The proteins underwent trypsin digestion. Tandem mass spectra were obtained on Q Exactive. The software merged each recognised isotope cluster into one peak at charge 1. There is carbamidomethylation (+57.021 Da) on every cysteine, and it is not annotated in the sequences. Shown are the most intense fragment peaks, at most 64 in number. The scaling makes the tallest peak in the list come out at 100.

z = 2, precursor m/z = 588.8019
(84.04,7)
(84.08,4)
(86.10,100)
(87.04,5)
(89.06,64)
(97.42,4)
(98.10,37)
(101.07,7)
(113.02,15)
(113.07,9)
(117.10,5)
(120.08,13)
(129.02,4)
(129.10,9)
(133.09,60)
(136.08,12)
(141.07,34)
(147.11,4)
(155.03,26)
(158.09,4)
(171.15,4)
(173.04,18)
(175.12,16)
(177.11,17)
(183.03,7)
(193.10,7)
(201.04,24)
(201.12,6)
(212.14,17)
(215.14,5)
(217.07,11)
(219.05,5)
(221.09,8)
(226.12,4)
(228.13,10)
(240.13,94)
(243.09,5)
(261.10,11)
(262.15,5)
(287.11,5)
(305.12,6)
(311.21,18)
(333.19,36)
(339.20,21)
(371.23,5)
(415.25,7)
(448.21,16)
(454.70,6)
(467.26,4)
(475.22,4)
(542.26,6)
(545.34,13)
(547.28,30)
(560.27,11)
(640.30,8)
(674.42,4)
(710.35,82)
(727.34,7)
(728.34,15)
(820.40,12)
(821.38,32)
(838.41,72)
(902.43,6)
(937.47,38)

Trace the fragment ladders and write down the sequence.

Precursor m/z = 588.8019, charge = 2+, neutral mass = 1175.589 Da.

y ladder, starting at 19.018 for water plus a proton, read from the C-terminus:
y1 175.12: +156.10 = R
y2 262.15: +87.03 = S
y3 333.19: +71.04 = A
y4 448.21: +115.02 = D
y5 547.28: +99.07 = V
y6 710.35: +163.07 = Y
y7 838.41: +128.06 = Q
y8 937.47: +99.06 = V
Delta (MH+ - last y): 239.13 = an unresolved gap

The b ions, taken from the N-terminus, build up from a proton (1.007):
b1 84.04: +83.03 = G with the terminal +26.02
b2 141.07: +57.03 = G
b3 240.13: +99.06 = V
b4 339.20: +99.07 = V
b5 467.26: +128.06 = Q

The peptide in the match is [Delta:H(2)C(2)]-GGVVQYVDASR, at 1175.593 Da by calculation.

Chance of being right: 0.90
Annotation:
y1 +R	175.12
y2 +S	262.15
y3 +A	333.19
y4 +D	448.21
y5 +V	547.28
y6 +Y	710.35
y7 +Q	838.41
y8 +V	937.47
b1 +[Delta:H(2)C(2)]-G	84.04
b2 +G	141.07
b3 +V	240.13
b4 +V	339.20
b5 +Q	467.26
y1-NH3	158.09
y7-H2O	820.40
y7-NH3	821.38
a2	113.07
a3	212.14
a4	311.21
int VQ	228.13
imm Q	101.07
imm Y	136.08